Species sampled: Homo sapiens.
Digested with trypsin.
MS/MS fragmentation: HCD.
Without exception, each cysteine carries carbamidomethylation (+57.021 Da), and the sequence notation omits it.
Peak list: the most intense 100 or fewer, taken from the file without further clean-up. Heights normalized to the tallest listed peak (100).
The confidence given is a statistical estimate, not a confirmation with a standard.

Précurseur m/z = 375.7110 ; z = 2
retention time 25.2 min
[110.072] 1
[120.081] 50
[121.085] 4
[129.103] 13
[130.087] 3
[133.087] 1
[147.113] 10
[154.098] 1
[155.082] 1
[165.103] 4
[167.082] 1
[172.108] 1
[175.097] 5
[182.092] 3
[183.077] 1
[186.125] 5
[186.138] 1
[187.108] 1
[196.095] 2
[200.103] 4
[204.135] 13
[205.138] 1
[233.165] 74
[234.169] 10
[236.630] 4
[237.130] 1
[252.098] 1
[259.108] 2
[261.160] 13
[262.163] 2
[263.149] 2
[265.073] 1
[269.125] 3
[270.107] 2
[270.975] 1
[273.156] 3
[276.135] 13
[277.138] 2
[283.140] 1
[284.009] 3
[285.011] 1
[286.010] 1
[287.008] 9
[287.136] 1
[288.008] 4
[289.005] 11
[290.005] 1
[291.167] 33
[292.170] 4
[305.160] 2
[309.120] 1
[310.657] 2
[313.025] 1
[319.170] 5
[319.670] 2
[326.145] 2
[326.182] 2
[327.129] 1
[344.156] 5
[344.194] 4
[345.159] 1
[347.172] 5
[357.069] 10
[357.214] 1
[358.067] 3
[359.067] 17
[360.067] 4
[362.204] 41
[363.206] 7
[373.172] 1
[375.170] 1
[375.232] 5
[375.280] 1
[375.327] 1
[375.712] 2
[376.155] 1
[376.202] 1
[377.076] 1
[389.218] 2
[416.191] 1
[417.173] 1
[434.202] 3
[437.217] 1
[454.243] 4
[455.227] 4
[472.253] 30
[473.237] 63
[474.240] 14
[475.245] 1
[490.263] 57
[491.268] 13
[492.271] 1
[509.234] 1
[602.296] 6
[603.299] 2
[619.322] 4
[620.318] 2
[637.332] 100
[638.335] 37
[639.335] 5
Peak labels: 147.113 [y1+], 204.135 [y2+], 291.167 [y3+], 362.204 [y4+], 490.263 [y5+], 637.332 [y6+], 319.170 [y6++], 261.160 [b2+], 389.218 [b3+], 129.103 [y1-H2O+], 130.087 [y1-NH3+], 186.125 [y2-H2O+], 187.108 [y2-NH3+], 273.156 [y3-H2O+], 344.194 [y4-H2O+], 472.253 [y5-H2O+], 473.237 [y5-NH3+], 236.630 [y5-H2O++], 619.322 [y6-H2O+], 310.657 [y6-NH3++], 233.165 [a2+], 375.712 [p++], 172.108 [internal QA-CO], 200.103 [internal QA], 269.125 [internal QAS-H2O], 276.135 [internal FQ], 287.136 [internal QAS], 344.156 [internal QASG], 347.172 [internal FQA], 434.202 [internal FQAS], 120.081 [immonium F], 121.085 [immonium F M+1], 205.138 [y2+ M+1], 234.169 [a2+ M+1], 237.130 [y5-H2O++ M+1], 262.163 [b2+ M+1], 277.138 [internal FQ M+1], 292.170 [y3+ M+1], 319.670 [y6++ M+1], 345.159 [internal QASG M+1], 363.206 [y4+ M+1], 474.240 [y5-NH3+ M+1], 475.245 [y5-NH3+ M+2], 491.268 [y5+ M+1], 492.271 [y5+ M+2], 638.335 [y6+ M+1], 639.335 [y6+ M+2]
Best candidate: IFQASGK, 99%
Molecular formula: C34H55N9O10
Monoisotopic mass: 749.4072 Da
Precursor mass error: +0.3 ppm
Matched intensity: 84%
Bond coverage: 6 of 6
Protein's organism: Homo sapiens